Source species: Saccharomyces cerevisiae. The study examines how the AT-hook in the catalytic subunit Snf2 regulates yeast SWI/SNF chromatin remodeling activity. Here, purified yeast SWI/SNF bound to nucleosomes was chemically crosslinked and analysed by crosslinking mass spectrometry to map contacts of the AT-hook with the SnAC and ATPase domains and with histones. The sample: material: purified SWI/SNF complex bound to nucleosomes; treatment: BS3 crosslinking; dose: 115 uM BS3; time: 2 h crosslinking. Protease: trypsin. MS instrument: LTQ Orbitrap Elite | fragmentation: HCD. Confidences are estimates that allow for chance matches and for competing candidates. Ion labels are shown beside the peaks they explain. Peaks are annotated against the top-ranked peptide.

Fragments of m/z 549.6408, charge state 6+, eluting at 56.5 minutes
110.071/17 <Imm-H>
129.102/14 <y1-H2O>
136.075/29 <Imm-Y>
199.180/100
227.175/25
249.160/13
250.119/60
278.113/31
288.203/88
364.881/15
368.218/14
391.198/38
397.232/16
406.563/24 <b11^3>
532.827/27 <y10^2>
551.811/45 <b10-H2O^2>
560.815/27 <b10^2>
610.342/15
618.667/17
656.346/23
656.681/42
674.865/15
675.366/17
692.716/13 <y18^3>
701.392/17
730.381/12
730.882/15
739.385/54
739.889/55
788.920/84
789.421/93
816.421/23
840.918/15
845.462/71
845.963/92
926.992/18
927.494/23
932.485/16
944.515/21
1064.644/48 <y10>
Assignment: SRPDRPKPVSPPC(+57.02)YIIDHIPGHSLLLSIK, weak
Measured neutral mass: 3291.801 Da